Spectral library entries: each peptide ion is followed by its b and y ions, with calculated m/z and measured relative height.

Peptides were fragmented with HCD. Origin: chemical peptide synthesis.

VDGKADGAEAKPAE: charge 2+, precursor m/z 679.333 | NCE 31
148.060   5 y1 / 215.103   6 b2 / 219.098   7 y2 / 316.150   100 y3 /
400.219   7 b4 / 444.245   9 y4 / 471.256   12 b5 / 515.282   8 y5 /
543.775   6 y11²⁺ / 570.288   7 b12²⁺ / 572.286   44 y12²⁺ / 586.283   13 b6 /
629.799   13 y13²⁺ / 643.305   10 b7 / 644.325   4 y6 / 714.342   7 b8 /
715.362   3 y7 / 772.384   11 y8 / 843.384   11 b9 / 887.411   16 y9 /
914.421   14 b10 / 958.448   23 y10 / 1042.516   29 b11

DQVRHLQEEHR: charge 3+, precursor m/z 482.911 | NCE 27
175.119   21 y1 / 244.093   16 b2 / 312.178   19 y2 / 375.206   16 b6²⁺ /
406.206   42 y6²⁺ / 439.236   77 b7²⁺ / 552.786   19 y8²⁺ / 568.278   15 b9²⁺ /
570.263   44 y4 / 602.321   100 y9²⁺ / 636.321   57 b5 / 698.322   42 y5 /
749.405   12 b6

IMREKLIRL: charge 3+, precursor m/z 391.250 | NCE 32
132.102   3 y1 / 288.203   9 y2 / 329.689   1 b5²⁺ / 386.231   4 b6²⁺ /
401.233   2 b3 / 401.287   22 y3 / 464.309   13 y7²⁺ / 514.371   15 y4 /
529.829   100 y8²⁺ / 642.466   3 y5 / 658.370   9 b5

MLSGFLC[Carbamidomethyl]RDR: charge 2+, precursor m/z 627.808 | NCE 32
175.119   100 y1 / 245.132   37 b2 / 290.146   9 y2 / 332.164   8 b3 /
360.185   3 y5²⁺ / 389.185   2 b4 / 433.719   4 y6²⁺ / 462.229   11 y7²⁺ /
505.745   27 y8²⁺ / 536.254   5 b5 / 562.287   22 y9²⁺ / 606.278   5 y4 /
649.338   2 b6 / 719.362   3 y5 / 923.452   3 y7 / 965.470   3 b8 /
1010.484   7 y8 / 1080.496   44 b9

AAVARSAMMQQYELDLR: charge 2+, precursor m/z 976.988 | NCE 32
175.119   11 y1 / 288.203   100 y2 / 516.314   6 y4 / 1665.772   17 b15